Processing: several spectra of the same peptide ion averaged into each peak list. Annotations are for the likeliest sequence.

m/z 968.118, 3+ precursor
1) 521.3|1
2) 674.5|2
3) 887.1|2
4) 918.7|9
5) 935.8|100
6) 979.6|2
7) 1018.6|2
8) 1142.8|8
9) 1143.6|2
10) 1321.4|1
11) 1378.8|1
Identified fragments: y6 at 674.5 | y9 at 1018.6 | y18++ at 979.6 | b4 at 521.3 | y21-H3PO4++ at 1142.8 | b24-H3PO4+++ at 887.1 | precursor-H3PO4+++ at 935.8
Candidate sequences:
1) FMNKS[Phospho]KEGLNNINGEKNDDNNSIVK	possible, 60%
2) something unlisted	possible, 40%

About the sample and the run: organism=Plasmodium falciparum. The spectra were recorded with CID fragmentation. Fragment masses are of low resolution, good to about 0.5 m/z.